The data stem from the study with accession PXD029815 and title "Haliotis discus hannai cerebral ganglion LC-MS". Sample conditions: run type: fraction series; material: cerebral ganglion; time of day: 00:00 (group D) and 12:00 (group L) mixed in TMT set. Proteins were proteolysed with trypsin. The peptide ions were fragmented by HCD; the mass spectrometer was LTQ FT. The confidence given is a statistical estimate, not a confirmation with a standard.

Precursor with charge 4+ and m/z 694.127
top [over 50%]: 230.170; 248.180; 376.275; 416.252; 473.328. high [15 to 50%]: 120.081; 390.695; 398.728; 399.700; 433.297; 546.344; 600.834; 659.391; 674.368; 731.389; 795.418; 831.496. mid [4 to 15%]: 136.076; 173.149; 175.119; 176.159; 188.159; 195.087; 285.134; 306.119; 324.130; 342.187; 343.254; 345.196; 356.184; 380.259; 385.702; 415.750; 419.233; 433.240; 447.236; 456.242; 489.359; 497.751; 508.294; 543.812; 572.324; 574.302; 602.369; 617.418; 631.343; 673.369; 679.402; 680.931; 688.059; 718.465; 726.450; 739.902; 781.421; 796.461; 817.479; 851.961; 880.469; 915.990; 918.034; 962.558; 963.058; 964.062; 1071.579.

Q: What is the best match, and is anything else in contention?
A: [+229.1629]-EK[+229.1629]DPSAGGFNQLGAFHGEPK[+229.1629]
Confidence: 0.99

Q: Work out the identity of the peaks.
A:
376.275 y1 +K[+229.1629]
473.328 y2 +P
602.369 y3 +E
659.391 y4 +G
398.728 y5^2+ +H
1071.579 y8 +GAF
831.496 b3 +[+229.1629]-EK[+229.1629]D
416.252 b3^2+
508.294 b5^2+ +PS
543.812 b6^2+ +A
572.324 b7^2+ +G
600.834 b8^2+ +G
674.368 b9^2+ +F
731.389 b10^2+ +N
795.418 b11^2+ +Q
851.961 b12^2+ +L
880.469 b13^2+ +G
915.990 b14^2+ +A
195.087 internal HG
285.134 internal FH
306.119 internal HGE-18
324.130 internal HGE
120.081 immonium F
230.170 tag ion

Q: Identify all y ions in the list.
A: y1, y2, y3, y4, y5 and y8.